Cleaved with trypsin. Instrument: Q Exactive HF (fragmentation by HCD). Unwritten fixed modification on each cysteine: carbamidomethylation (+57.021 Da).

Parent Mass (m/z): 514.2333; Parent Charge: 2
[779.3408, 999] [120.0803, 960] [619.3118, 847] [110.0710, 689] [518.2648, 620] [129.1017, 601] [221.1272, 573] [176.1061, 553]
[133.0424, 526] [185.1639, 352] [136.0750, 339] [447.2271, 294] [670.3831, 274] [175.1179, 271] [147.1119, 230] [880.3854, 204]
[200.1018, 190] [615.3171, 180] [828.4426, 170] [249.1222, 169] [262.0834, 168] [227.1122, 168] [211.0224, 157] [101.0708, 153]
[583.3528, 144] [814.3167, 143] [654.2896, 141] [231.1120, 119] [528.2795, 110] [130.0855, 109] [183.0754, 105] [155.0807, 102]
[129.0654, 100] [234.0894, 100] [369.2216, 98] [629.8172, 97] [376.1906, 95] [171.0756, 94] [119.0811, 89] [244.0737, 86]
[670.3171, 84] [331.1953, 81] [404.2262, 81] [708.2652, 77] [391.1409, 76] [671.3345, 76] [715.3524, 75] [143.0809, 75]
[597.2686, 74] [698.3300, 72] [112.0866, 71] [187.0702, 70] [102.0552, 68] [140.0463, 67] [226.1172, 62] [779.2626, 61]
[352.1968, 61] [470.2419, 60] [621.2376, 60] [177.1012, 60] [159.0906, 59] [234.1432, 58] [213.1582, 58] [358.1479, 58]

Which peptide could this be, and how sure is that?
FTCTAANSR
Match probability: 99%
Other candidates: none close

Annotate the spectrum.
{"imm. R-NH3": 112.0866, "imm. F": 120.0803, "imm. C(cam)": 133.0424, "int AA": 143.0809, "y1": 175.1179, "a2": 221.1272, "b2-H2O": 231.1120, "int TC-CO": 234.0894, "int TC-H2O": 244.0737, "b2": 249.1222, "int TC": 262.0834, "y3": 376.1906, "b3-H2O": 391.1409, "y4": 447.2271, "y5": 518.2648, "y6": 619.3118, "y7": 779.3408, "y8": 880.3854}

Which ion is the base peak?
m/z: 779.3408 | Ion: y7 | Description: the last 7 residues (CTAANSR), charge 1+

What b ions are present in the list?
b2.

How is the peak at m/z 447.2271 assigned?
Peak at m/z 447.2271, assigned y4: the last 4 residues (ANSR), charge 1+.